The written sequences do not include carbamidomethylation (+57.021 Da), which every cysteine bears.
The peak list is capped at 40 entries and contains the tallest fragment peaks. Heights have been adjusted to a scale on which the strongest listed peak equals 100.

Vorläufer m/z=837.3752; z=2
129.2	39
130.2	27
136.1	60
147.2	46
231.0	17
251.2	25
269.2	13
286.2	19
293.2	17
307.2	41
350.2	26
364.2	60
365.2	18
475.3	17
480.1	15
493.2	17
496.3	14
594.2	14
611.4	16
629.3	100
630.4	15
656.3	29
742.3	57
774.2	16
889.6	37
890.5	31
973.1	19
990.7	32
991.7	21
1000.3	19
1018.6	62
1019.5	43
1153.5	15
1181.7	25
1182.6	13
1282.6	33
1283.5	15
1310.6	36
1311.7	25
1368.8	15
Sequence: ERVEDLFEYEGCK (confidence 99%)
Error: -2.7 ppm
Bonds covered: 9 of 12
Neutral mass: 1672.736 Da
Order not shown by the fragments: E1-R2, V3-D5
Assigned peaks: {"y(1)-18": 129.2, "Imm-Y": 136.1, "y(1)": 147.2, "b(2)-17": 269.2, "b(2)": 286.2, "y(2)": 307.2, "y(3)": 364.2, "y(3)+i": 365.2, "y(4)-18": 475.3, "y(4)": 493.2, "b(4)-18": 496.3, "b(5)-18": 611.4, "b(5)": 629.3, "b(5)+i": 630.4, "y(5)": 656.3, "b(6)": 742.3, "b(7)": 889.6, "b(8)": 1018.6, "b(8)+i": 1019.5, "b(9)": 1181.7, "b(9)+i": 1182.6, "b(10)": 1310.6, "b(10)+i": 1311.7}

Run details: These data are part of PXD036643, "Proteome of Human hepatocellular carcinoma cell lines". Species sampled: Homo sapiens. Recorded for this sample: run type: fraction series; strain: HCCLM3; material: cultured cells; health: hepatocellular carcinoma; medium: DMEM with 10% fetal bovine serum; extract: whole-cell lysate tryptic peptides, high-pH reversed-phase fractionated; fraction: 2. enzyme=trypsin. Mass spectrometer: Q Exactive HF. Fragmentation method: HCD. Fragments were measured at unit resolution, so match them within 0.5 m/z.